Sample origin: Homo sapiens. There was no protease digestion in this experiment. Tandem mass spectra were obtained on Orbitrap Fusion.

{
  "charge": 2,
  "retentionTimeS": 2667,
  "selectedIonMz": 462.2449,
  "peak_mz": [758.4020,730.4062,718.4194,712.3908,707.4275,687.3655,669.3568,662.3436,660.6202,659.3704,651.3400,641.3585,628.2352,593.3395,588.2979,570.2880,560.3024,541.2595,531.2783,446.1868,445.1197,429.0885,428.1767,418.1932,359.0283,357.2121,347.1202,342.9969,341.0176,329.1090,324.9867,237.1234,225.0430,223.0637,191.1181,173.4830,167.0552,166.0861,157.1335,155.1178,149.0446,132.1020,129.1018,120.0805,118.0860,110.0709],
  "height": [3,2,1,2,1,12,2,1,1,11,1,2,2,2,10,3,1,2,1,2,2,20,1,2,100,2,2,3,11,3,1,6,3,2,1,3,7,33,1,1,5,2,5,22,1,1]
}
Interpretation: KLDSSGVAF (very high)
Formula: C41H66N10O14; Mass error: -0.8 ppm; Explained intensity: 36%; Bond coverage: 5 of 8; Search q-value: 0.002; Protein match: Menin (MEN1, O00255); Protein positions: 151-159; Organism: Homo sapiens; Neutral mass: 922.475 Da
What each peak is: [(120.0805, "imm(F)"), (166.0861, "y1"), (237.1234, "y2"), (347.1202, "DSSG internal"), (357.2121, "b3"), (531.2783, "b5"), (560.3024, "a6"), (570.2880, "b6-H2O"), (588.2979, "b6"), (659.3704, "a7"), (669.3568, "b7-H2O"), (687.3655, "b7"), (730.4062, "a8"), (758.4020, "b8")]